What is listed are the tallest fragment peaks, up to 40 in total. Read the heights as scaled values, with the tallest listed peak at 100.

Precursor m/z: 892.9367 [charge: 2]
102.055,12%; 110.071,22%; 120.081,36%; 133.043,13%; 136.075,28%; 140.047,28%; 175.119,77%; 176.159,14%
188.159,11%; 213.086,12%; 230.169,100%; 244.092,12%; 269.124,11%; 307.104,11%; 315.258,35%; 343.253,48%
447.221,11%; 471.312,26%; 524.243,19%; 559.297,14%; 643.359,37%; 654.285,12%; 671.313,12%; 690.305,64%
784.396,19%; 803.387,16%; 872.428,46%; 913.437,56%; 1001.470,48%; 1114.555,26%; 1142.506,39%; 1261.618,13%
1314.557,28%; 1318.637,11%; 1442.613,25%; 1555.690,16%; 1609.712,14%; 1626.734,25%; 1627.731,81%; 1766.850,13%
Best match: [TMT6plex]-LQGDNDEIFGYER
Match confidence: near certain, 99%
Alternative assignments: none in contention
Molecular formula: C75[13C]4H118N19[15N]O27 | Monoisotopic mass: 1783.8580 Da | Error: +0.5 ppm | Share of listed intensity explained: 67% | Bond coverage: 9 of 12 | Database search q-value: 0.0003
Assignments: 102.06 immonium E; 120.08 immonium F; 136.08 immonium Y; 175.12 y1; 230.17 whole tag; 315.26 a1; 343.25 b1; 447.22 internal-EIFG; 471.31 b2; 524.24 y4; 643.36 b4; 654.29 y5-NH3; 671.31 y5; 784.40 y6; 872.43 b6; 913.44 y7; 1001.47 b7; 1114.56 b8; 1142.51 y9; 1261.62 b9; 1314.56 y11; 1318.64 b10; 1442.61 y12

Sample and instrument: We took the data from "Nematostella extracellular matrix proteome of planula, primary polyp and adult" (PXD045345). Taxon: Nematostella vectensis. Conditions of this sample: material: decellularized mesoglea (extracellular matrix). Digestion was done with trypsin. The mass spectrometer used for acquisition was Q Exactive.